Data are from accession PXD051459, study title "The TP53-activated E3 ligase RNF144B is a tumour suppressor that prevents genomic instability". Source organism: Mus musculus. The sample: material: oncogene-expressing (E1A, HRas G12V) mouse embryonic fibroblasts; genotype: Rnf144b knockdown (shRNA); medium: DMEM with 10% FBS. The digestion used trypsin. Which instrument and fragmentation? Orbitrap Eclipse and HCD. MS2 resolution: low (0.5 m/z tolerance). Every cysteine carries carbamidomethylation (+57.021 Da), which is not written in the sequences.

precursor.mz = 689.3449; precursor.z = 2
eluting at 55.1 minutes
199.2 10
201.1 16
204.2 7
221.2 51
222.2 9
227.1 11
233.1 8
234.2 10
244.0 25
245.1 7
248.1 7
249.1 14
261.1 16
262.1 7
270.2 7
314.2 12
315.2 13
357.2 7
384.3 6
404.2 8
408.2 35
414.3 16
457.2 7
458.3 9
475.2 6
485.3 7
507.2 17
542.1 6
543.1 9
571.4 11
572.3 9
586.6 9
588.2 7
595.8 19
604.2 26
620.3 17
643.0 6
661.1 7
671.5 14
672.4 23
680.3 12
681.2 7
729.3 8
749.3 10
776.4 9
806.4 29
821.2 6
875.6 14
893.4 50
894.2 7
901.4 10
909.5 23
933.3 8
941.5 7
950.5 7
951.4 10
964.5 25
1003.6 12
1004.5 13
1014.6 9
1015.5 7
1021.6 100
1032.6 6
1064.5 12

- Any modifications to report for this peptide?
  No.

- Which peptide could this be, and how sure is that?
  AVWGASGELVCTK
Chance of being right: 0.99

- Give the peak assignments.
  m/z 248.1: y2
m/z 357.2: b3
m/z 408.2: y3
m/z 414.3: b4
m/z 457.2: a5
m/z 485.3: b5
m/z 507.2: y4
m/z 604.2: y11^2
m/z 620.3: y5
m/z 680.3: precursor-18^2
m/z 749.3: y6
m/z 806.4: y7
m/z 893.4: y8
m/z 964.5: y9
m/z 1004.5: y10-17
m/z 1021.6: y10

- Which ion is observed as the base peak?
  At m/z 1021.6 the ion is y10, which denotes the last 10 residues (GASGELVCTK), charge 1+.

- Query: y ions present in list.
  y2, y3, y4, y5, y6, y7, y8, y9, y10 and y11.

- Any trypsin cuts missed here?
  None present.

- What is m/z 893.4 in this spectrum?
  m/z 893.4 corresponds to y8, i.e. the last 8 residues (SGELVCTK), charge 1+.